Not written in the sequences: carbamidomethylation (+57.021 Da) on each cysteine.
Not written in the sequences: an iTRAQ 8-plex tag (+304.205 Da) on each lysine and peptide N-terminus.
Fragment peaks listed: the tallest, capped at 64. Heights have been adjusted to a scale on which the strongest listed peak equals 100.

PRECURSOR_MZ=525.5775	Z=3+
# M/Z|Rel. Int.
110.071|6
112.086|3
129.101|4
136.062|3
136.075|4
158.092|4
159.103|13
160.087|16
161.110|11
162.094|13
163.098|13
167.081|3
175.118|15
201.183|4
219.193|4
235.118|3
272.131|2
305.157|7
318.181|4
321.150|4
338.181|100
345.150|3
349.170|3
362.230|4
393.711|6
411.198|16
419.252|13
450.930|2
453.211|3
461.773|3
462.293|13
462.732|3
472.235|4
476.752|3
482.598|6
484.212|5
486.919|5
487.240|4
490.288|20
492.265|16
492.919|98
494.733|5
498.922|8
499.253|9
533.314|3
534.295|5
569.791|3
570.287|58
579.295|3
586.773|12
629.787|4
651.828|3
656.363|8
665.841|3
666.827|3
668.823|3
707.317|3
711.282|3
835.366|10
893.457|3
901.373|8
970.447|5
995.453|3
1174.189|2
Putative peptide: GGAPS[Phospho]PDRDYR
Probability correct: 99%
Modifications: phosphorylation on S5
Chemical formula: C56[13C]7H100N20[15N]O24P
Mass error: -5.5 ppm
Bond coverage: 8 of 10
Explained peaks: 112.086 = imm(R-NH3) | 136.075 = imm(Y) | 158.092 = y(1)-NH3 | 175.118 = y(1) | 272.131 = internal-DR | 305.157 = y(4)++ | 321.150 = y(2)-NH3 | 338.181 = y(2) | 362.230 = b(1) | 411.198 = y(6)++ | 419.252 = b(2) | 453.211 = y(3) | 462.293 = a(3) | 484.212 = internal-PDRD | 490.288 = b(3) | 492.919 = parent-H3PO4+++ | 570.287 = b(9)-H3PO4++ | 651.828 = b(10)-H3PO4++ | 656.363 = b(5)-H3PO4 | 707.317 = y(5)-NH3

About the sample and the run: Sample source (organism): Phaeodactylum tricornutum. Recorded for this sample: material: cells; fraction: fraction 2. Mass spectrometer: LTQ Orbitrap Velos.